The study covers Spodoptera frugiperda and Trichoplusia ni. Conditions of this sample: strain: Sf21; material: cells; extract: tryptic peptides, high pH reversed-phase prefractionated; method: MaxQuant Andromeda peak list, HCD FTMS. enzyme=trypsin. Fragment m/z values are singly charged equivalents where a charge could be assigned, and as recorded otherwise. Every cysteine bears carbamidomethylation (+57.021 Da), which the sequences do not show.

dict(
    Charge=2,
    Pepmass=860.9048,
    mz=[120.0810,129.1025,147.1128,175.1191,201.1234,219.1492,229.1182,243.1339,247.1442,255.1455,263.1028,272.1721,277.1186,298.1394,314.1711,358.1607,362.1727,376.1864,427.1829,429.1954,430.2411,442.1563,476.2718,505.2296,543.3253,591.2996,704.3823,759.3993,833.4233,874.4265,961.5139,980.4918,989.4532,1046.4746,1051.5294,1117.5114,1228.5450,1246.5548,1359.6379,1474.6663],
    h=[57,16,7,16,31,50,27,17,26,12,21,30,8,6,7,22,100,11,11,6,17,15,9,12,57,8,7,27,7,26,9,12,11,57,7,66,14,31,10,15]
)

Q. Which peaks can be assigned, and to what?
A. 175.12 [y1], 272.17 [y2], 430.24 [y4], 543.33 [y5], 759.40 [y7], 874.43 [y8], 989.45 [y9], 1046.47 [y10], 1117.51 [y11], 1246.55 [y12], 1359.64 [y13], 1474.67 [y14], 247.14 [b2], 362.17 [b3], 255.15 [y2-NH3], 1228.55 [y12-H2O], 219.15 [a2], 201.12 [internal-DL-CO], 229.12 [internal-DL], 243.13 [internal-LE], 263.10 [internal-FD], 314.17 [internal-LEA], 358.16 [internal-DLE], 376.19 [internal-FDL], 429.20 [internal-DLEA], 505.23 [internal-FDLE], 120.08 [Imm-F]

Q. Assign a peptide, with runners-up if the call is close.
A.
1. VFDLEAGDDTDLGTPR (confidence 99%)